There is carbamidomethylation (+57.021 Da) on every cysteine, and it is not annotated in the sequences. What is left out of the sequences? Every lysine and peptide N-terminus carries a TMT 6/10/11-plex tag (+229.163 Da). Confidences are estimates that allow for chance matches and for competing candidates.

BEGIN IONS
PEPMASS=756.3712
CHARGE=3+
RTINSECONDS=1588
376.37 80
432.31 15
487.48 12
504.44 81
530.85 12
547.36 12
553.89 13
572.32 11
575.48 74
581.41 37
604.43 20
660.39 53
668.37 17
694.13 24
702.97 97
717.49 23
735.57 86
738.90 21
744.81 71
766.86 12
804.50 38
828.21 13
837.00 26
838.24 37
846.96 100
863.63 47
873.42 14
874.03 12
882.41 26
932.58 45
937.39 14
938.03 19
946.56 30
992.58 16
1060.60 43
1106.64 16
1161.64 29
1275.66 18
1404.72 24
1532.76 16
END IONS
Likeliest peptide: DDSLGSQQTNEQCAQK
Est. probability: 99%
Runners-up: none in contention
Monoisotopic mass: 2266.0901 Da | Matched intensity: 87% | From protein: Nuclear autoantigen Sp-100 (SP100, P23497) | Species: Homo sapiens | Order not fixed by the main ion series: D1-S3, S6-Q7
Peak identities:
376.37	y1
432.31	a2 or y5^2
487.48	y2-NH3
504.44	y2
530.85	b8^2
547.36	b3
553.89	y7^2
572.32	b9-H2O^2
575.48	y3
581.41	b9^2
604.43	y8^2
660.39	b4
668.37	y9^2
694.13	b11-H2O^2
702.97	b11^2
717.49	b5
735.57	y4
766.86	b12^2
804.50	b6 or y12^2
838.24	b13-H2O^2
846.96	b13^2
863.63	y5
873.42	b14-H2O^2
882.41	b14^2
932.58	b7
946.56	b15^2
992.58	y6
1060.60	b8
1106.64	y7
1161.64	b9
1275.66	b10
1404.72	b11
1532.76	b12

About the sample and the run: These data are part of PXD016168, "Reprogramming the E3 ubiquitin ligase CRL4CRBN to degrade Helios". Sample source (organism): Homo sapiens. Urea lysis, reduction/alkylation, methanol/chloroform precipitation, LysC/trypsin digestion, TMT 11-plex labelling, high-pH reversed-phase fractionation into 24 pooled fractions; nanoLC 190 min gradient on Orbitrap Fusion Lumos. Sample conditions: run type: fraction series; strain: Jurkat; material: cells; health: T-cell acute lymphoblastic leukemia cell line; time: 4 hours; tmt channels: vehicle (DMSO) x3, ALV1 1 µM, ALV2 1 µM; fraction: 23. Digestion was done with trypsin. Spectra from Orbitrap Fusion Lumos, fragmentation method CID. The fragment scans are low resolution (about ±0.5 m/z).